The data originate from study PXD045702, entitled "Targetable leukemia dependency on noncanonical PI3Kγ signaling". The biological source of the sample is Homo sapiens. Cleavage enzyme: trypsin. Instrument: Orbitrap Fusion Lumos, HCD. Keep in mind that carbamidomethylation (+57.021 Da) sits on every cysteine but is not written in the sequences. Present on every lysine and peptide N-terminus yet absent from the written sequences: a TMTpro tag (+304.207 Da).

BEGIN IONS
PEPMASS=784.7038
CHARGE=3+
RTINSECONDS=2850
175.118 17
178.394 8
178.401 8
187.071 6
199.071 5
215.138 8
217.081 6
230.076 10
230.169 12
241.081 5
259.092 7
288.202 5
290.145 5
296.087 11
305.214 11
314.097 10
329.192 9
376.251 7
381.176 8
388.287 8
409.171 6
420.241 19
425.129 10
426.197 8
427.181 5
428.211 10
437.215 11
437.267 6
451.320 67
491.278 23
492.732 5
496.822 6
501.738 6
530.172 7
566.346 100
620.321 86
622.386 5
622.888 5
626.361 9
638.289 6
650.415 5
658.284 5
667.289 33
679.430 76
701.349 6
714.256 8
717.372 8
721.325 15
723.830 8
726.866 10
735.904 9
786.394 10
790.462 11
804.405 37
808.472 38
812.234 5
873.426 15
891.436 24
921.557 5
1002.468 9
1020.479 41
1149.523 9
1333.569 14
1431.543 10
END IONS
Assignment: ADEPSSEES(+79.97)DLEIDK
Confidence: 99%
Not ruled out: none
PTMs: phosphorylation on S9
Formula: C83[13C]14H157N18[15N]4O42P
Theoretical neutral mass: 2351.0914 Da
Mass error: -0.8 ppm
Intensity explained: 64%
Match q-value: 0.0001
Neutral mass: 2351.090 Da
Order not shown by the fragments: S9-D10
Interpreted peaks: 566.35 -> y2; 620.32 -> b3; 679.43 -> y3; 451.32 -> y1; 1020.48 -> b7; 808.47 -> y4; 804.41 -> b5; 891.44 -> b6; 491.28 -> b2; 873.43 -> b6-H2O; 1333.57 -> b10-H3PO4; 305.21 -> intact tag; 790.46 -> y4-H2O; 786.39 -> b5-H2O; 1431.54 -> b10; 1149.52 -> b8; 1002.47 -> b7-H2O; 717.37 -> b4; 259.09 -> int. EE; 376.25 -> b1; 217.08 -> int. SE; 199.07 -> int. SE-H2O; 241.08 -> int. EE-H2O; 921.56 -> y5